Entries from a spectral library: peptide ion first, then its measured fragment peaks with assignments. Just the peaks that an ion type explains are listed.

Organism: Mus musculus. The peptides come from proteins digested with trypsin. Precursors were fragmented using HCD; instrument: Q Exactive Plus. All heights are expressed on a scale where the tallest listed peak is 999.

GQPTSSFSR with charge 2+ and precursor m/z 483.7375
m/z = 70.066, I = 999, assignment = P immonium
m/z = 74.061, I = 81, assignment = T immonium
m/z = 84.045, I = 109, assignment = Q-NH3 immonium
m/z = 101.072, I = 67, assignment = Q immonium
m/z = 120.081, I = 75, assignment = F immonium
m/z = 169.061, I = 183, assignment = b2-NH3
m/z = 175.120, I = 142, assignment = y1
m/z = 186.087, I = 174, assignment = b2
m/z = 255.146, I = 79, assignment = a3
m/z = 391.194, I = 221, assignment = y7 2+
m/z = 583.286, I = 160, assignment = y5
m/z = 684.334, I = 151, assignment = y6
m/z = 781.386, I = 441, assignment = y7
P(correct): 98%

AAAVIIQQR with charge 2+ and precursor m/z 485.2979
m/z = 72.082, I = 646, assignment = V immonium
m/z = 86.097, I = 999, assignment = L/I immonium
m/z = 115.087, I = 186, assignment = a2
m/z = 143.082, I = 387, assignment = b2
m/z = 175.120, I = 327, assignment = y1
m/z = 214.119, I = 548, assignment = b3
m/z = 285.193, I = 179, assignment = a4
m/z = 313.188, I = 193, assignment = b4
m/z = 431.238, I = 158, assignment = y3
m/z = 544.322, I = 509, assignment = y4
m/z = 657.408, I = 687, assignment = y5
m/z = 756.476, I = 228, assignment = y6
P(correct): 99%